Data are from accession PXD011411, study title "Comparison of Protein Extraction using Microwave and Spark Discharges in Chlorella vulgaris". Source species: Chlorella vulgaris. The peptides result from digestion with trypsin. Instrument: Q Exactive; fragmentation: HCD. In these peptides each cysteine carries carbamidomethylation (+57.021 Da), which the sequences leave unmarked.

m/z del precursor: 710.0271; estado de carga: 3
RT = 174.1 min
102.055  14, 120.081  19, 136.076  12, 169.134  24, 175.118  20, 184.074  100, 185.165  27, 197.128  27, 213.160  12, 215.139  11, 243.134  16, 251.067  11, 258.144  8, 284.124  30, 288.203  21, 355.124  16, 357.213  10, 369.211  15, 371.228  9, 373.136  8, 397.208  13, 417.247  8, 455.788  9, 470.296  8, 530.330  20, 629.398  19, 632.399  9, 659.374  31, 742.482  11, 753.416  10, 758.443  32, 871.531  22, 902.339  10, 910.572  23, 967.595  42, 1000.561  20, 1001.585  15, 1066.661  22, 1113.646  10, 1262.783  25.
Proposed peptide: EDQVDDAELLELVELEIR
Match confidence: 0.99
Formula: C91H150N22O36
Precursor mass error: +0.5 ppm
Cleavages seen: 11 of 17
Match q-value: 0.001
Protein match: Elongation factor Tu (tufA, A0A650AP07)
Species: Chlorella vulgaris
Neutral mass: 2127.059 Da
Stretches of unproven order: E1-Q3, V4-E8
Labelled peaks: 102.055: a1 | 175.118: y1 | 288.203: y2 | 355.124: b3-H2O | 373.136: b3 | 417.247: y3 | 530.330: y4 | 659.374: y5 | 758.443: y6 | 871.531: y7 | 902.339: b8 | 1000.561: y8 | 1113.646: y9